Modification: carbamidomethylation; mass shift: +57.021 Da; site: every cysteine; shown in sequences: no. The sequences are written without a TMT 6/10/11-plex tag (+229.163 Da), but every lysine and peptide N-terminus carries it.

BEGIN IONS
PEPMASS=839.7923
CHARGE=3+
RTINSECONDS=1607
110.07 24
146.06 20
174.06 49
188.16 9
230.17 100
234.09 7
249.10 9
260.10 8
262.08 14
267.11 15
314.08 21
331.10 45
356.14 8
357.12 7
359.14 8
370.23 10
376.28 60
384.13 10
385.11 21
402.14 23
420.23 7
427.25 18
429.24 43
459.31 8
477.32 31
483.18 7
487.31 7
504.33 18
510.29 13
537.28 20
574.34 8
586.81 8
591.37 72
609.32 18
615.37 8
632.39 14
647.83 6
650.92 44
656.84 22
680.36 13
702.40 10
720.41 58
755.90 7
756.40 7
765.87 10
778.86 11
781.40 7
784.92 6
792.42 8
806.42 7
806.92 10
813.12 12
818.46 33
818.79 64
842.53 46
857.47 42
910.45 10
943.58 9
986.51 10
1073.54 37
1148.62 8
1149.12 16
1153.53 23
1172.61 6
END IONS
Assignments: whole tag = 230.17; y1 = 376.28; y2-NH3 = 487.31; y2 = 504.33; y3-NH3 = 615.37; y3 = 632.39; y7++ = 650.92; precursor-CH4SO+++ = 818.46; precursor-CH4SO+++ isotope = 818.79; y5 = 842.53; y6 = 943.58; b9-CH4SO = 1153.53
What it could be:
1) DQM[Oxidation]AATEQD[Dehydrated]KTPLQQK	15%
2) D[Dehydrated]QM[Oxidation]AATEQDKTPLQQK	15%
3) other	70%
Positional isomers that this scan does not fully resolve.

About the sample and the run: The biological source of the sample is Mus musculus. Protease for the digest: trypsin. The instrument in this experiment was Q Exactive; ions were fragmented by HCD.